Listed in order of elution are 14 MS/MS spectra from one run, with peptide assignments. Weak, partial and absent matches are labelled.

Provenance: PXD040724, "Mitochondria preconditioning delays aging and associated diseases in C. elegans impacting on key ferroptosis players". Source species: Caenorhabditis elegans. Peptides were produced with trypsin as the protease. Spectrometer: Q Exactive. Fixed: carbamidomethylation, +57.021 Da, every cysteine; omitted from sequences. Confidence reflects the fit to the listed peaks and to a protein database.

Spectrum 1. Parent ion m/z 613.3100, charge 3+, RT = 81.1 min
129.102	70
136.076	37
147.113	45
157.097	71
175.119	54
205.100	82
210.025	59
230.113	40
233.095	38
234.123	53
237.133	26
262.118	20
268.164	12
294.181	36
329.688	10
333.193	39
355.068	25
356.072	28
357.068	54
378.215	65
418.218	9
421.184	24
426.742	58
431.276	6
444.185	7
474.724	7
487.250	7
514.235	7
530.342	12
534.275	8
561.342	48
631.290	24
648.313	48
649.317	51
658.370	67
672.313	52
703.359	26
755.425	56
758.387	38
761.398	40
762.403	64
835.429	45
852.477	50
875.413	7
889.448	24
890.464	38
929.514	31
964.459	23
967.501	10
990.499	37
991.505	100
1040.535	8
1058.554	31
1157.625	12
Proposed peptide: SSFGSDVVENAVDVQKR at M+1
Est. probability: 90%
Explained peaks:
175.119 y1
431.276 y3
530.342 y4
758.387 y14 2+
929.514 y8
1040.535 y9-H2O
1058.554 y9
1157.625 y10

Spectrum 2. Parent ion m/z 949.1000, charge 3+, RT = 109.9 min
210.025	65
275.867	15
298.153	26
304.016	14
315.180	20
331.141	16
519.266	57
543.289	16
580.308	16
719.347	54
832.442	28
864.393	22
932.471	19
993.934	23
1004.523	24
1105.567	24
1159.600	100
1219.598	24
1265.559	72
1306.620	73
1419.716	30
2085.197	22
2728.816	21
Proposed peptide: WKDIEVSDDEDDTHPNIDTPSLFR at M+1
Est. probability: 60%
Explained peaks:
298.153 b2-NH3
315.180 b2
543.289 b4
580.308 y10 2+
993.934 y17 2+
1159.600 y10
1265.559 y22 2+

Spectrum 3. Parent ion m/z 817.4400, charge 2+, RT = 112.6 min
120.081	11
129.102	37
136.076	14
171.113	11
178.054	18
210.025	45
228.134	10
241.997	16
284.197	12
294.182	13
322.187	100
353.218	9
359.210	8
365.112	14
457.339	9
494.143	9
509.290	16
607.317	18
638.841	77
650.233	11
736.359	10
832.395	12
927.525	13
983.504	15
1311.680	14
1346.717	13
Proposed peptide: GLIQEDLKEAVDFR at M+1
Est. probability: 85%
Explained peaks:
120.081 immonium F
171.113 b2
284.197 b3
322.187 y2
607.317 y5
736.359 y6
1311.680 b12

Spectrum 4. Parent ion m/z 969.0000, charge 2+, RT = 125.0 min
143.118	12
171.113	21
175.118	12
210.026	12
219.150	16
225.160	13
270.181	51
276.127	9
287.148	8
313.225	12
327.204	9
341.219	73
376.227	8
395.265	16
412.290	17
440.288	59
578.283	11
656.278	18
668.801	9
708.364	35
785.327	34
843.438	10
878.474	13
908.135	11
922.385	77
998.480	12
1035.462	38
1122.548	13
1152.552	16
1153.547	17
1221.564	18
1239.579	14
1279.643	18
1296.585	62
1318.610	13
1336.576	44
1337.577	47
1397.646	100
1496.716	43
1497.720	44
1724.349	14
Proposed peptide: GLVAVVTGSNCGIGFETVR at M+1
Est. probability: 99%
Explained peaks:
143.118 a2
171.113 b2
175.118 y1
270.181 b3
313.225 a4
341.219 b4
412.290 a5
440.288 b5
708.364 y6
878.474 y8
1152.552 y10
1153.547 y10 M+1
1221.564 y11-H2O
1239.579 y11
1397.646 y13
1496.716 y14
1497.720 y14 M+1

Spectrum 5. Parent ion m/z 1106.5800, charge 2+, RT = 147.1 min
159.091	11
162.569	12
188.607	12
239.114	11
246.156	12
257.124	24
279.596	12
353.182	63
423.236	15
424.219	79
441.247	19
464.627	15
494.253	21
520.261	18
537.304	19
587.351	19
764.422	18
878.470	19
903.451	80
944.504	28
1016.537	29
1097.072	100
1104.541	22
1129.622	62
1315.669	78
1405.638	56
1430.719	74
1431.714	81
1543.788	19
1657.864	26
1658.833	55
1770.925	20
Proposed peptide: QQLALNLDGELLSNDVEIAR at M+1
Est. probability: 95%
Explained peaks:
239.114 b2-H2O
246.156 y2
257.124 b2
353.182 b3-NH3
423.236 b4-H2O
424.219 b4-NH3
441.247 b4
537.304 b5-NH3
587.351 y5
764.422 b7-NH3
878.470 b8-H2O
903.451 y8
1016.537 y9
1097.072 prec-H2O 2+
1129.622 y10
1430.719 y13
1431.714 y13 M+1
1543.788 y14
1770.925 y16

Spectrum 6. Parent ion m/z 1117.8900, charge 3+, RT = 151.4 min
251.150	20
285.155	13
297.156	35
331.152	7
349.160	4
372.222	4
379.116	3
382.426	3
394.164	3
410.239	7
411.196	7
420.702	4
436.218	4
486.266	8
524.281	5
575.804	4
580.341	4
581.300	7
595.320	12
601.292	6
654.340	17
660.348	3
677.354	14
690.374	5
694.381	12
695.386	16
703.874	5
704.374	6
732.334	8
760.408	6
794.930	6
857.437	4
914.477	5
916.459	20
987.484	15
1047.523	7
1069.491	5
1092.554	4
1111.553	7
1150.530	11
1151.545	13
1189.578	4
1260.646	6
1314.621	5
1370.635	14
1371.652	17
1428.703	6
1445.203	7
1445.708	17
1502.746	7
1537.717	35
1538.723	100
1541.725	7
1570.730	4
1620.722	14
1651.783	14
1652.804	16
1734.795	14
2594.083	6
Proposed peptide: NPHLFTVATLTGHEVLSYGYYAAIMDNGPAK at M+1
Est. probability: 90%
Explained peaks:
331.152 b3-H2O
349.160 b3
372.222 y4
486.266 y5
601.292 y6
695.386 PHLFTV internal
732.334 y7
857.437 b16-NH3 2+
916.459 y9
987.484 y10
1069.491 y20-H2O 2+
1111.553 prec-H2O 3+
1370.635 y13
1371.652 y26 2+
1445.203 y27 2+
1445.708 y27 2+ M+1
1620.722 y15

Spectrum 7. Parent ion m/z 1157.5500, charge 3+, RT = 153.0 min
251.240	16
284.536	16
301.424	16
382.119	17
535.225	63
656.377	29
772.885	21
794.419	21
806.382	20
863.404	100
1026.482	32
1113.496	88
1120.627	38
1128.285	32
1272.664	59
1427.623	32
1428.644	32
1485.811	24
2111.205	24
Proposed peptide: FPVGAALLTESGEIVQGCNVENASYGGTICAER at M+1
Est. probability: 70%
Runners-up: FPVGAALLTESGEIVQGCN[Deamidated]VENASYGGTICAER 15%
Explained peaks (best match):
535.225 y4
656.377 b7
806.382 y7
863.404 y8
1026.482 y9
1113.496 y10
1272.664 b13
1427.623 y13

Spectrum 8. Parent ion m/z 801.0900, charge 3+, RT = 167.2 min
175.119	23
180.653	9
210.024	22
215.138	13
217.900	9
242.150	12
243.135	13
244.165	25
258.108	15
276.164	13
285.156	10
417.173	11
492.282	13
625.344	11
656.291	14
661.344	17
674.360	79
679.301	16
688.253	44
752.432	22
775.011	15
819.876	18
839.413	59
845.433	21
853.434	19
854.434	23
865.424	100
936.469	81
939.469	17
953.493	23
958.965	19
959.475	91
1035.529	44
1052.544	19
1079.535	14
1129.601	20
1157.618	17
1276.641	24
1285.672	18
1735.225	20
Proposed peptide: FHNLINNVYQEYIFLTFPK at M+1
Est. probability: 75%
Runners-up: FHNLIN[Deamidated]NVYQEYIFLTFPK 5%
Explained peaks (best match):
244.165 y2
492.282 y4
625.344 b5
752.432 y6
853.434 b7
854.434 b7 M+1
936.469 y15-NH3 2+
1157.618 y9
1285.672 y10

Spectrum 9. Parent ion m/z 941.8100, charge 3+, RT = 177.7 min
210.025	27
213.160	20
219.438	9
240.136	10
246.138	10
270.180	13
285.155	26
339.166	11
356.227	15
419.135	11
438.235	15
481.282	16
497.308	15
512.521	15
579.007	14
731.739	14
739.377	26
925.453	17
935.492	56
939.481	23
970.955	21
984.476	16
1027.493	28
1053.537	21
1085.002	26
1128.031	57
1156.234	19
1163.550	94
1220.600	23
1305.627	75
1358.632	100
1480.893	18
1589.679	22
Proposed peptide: LVGNLASDLGGCLEEIQNGMVKEFTK at M+1
Est. probability: 60%
Explained peaks:
213.160 b2
270.180 b3
285.155 GNL internal
497.308 b5
939.481 y8
1053.537 y9
1128.031 y20 2+
1163.550 y21 2+
1305.627 y24 2+

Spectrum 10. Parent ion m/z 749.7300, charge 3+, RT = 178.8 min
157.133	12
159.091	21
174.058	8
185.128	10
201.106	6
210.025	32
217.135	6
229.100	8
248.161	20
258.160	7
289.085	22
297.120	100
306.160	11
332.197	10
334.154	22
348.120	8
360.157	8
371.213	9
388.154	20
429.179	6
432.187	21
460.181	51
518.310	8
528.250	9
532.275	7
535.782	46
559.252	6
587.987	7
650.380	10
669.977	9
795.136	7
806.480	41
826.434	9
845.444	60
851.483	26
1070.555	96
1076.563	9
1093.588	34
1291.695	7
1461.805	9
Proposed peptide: AIFWVVESMIPFGNHPVFR at M+1
Est. probability: 85%
Explained peaks:
157.133 a2
159.091 immonium W
185.128 b2
332.197 b3
348.120 ESM internal
518.310 y4
535.782 y9 2+
826.434 y7
1070.555 y9

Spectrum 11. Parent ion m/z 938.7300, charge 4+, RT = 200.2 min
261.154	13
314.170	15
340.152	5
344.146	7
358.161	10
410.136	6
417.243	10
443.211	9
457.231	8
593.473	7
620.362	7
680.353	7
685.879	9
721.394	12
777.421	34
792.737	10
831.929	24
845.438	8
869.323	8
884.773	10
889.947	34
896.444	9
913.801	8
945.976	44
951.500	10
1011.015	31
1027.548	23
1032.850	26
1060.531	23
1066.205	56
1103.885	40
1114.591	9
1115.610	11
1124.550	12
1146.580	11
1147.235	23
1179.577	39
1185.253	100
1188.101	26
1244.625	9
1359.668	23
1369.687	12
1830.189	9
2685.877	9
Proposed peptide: VVDELTNELSYIKDQITTTEVNMSHIVNFGVNK at M+1
Est. probability: 75%
Runners-up: VVDELTN[Deamidated]ELSYIKDQITTTEVNMSHIVNFGVNK 15%
Explained peaks (best match):
261.154 y2
314.170 b3
344.146 VDE internal
358.161 DEL internal
417.243 y4
443.211 b4
680.353 y12 2+
777.421 y7
945.976 y17 2+
1027.548 y9
1114.591 y10
1146.580 y30 3+
1179.577 y21-NH3 2+
1188.101 y21 2+
1244.625 y22 2+
1359.668 y12
1369.687 y24 2+

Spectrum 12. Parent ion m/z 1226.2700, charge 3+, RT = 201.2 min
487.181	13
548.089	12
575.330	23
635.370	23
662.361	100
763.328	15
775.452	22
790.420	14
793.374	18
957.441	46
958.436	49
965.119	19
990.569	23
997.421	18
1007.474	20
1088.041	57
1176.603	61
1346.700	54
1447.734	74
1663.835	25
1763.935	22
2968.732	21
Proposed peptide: HGIHCNMTLLFNFEQAVACAESGVTLISPFVGR at M+1
Est. probability: 60%
Explained peaks:
575.330 y5
662.361 y6
775.452 y7
793.374 b13 2+
957.441 b16 2+
1663.835 y16

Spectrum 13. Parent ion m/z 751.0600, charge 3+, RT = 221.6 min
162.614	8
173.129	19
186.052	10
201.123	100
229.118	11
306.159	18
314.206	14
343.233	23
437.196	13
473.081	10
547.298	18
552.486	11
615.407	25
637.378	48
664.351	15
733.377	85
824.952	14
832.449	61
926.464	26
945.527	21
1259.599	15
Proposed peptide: DIYDGNQTLTLALVWQLMR at M+1
Est. probability: 85%
Runners-up: DIYDGN[Deamidated]QTLTLALVWQLMR 5%
Explained peaks (best match):
201.123 a2
229.118 b2
306.159 y2
547.298 y4
733.377 y5
832.449 y6
945.527 y7

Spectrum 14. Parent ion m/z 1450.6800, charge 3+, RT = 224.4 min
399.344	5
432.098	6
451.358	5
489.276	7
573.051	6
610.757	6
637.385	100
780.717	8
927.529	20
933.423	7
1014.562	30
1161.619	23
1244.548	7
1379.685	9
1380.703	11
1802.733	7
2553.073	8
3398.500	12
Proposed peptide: SADFNSLLDSPGISSLMEQMMSNPSMQASMFSPEVINSIR at M+1
Est. probability: 40%
Runners-up: SADFN[Deamidated]SLLDSPGISSLMEQMMSNPSMQASMFSPEVINSIR 10%
Explained peaks (best match):
489.276 y4
927.529 y8
1014.562 y9
1161.619 y10
1379.685 y12